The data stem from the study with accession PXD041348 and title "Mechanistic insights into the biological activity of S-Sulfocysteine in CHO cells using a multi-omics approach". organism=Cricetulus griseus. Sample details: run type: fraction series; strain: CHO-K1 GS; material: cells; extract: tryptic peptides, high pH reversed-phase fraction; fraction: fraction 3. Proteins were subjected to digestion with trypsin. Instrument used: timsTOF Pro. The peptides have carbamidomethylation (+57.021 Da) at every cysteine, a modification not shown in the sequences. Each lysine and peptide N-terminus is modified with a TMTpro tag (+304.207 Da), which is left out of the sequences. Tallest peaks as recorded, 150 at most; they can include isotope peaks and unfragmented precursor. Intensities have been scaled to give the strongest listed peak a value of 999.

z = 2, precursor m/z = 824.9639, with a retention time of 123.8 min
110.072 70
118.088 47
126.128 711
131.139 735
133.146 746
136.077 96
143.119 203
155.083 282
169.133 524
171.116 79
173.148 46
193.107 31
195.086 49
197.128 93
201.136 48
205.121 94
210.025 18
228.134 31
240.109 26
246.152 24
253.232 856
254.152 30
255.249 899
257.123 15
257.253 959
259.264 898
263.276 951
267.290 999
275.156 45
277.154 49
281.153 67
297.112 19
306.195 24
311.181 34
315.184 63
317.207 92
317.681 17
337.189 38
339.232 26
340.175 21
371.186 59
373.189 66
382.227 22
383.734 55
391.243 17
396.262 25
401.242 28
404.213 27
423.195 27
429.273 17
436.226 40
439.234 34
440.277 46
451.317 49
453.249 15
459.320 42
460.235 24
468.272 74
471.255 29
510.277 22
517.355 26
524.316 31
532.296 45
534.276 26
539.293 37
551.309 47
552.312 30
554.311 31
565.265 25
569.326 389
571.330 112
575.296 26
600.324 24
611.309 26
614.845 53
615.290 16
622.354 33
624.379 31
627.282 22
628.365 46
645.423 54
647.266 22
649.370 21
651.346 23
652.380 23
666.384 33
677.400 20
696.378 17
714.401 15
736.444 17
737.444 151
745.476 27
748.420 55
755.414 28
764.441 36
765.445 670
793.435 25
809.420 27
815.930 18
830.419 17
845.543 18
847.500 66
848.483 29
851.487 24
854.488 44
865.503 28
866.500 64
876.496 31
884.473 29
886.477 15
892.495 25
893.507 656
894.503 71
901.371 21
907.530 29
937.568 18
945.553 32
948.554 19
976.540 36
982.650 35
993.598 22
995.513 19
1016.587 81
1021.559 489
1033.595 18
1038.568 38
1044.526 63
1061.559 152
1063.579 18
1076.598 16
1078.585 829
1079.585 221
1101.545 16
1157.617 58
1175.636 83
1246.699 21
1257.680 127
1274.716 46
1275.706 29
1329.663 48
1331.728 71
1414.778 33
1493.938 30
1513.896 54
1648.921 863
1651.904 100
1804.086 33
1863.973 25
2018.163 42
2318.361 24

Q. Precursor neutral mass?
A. The m/z less the proton mass (1.00728), all multiplied by 2, is 1647.913 Da.

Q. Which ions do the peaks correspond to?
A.
y1 +V 118.088
y2 +S 205.121
y7 628.365
y9 +QQ 884.473
b1 +Y 468.272
b2 +T 569.326
b3 +P 666.384
b4 +V 765.445
b5 +Q 893.507
b6 +Q 1021.559
b7 +G 1078.585
b8 +P 1175.636
b9 +V 1274.716
b10 +G 1331.728
y11-NH3 1063.579
b2-H2O 551.309
b5-NH3 876.496
b7-NH3 1061.559
b8-H2O 1157.617
b9-NH3 1257.680
a1 440.277
parent 1648.921
GPV internal 254.152
PVQQ internal 453.249
Imm-Y 136.077
reporter ion 126.128
reporter ion 131.139
reporter ion 133.146
b2-H2O isotope 552.312
b5 isotope 894.503
b7 isotope 1079.585

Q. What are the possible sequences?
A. YTPVQQGPVGISV
Match probability: 0.99
Not ruled out: none

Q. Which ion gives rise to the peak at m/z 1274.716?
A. At m/z 1274.716 the ion is b9, which denotes the first 9 residues (YTPVQQGPV), charge 1+.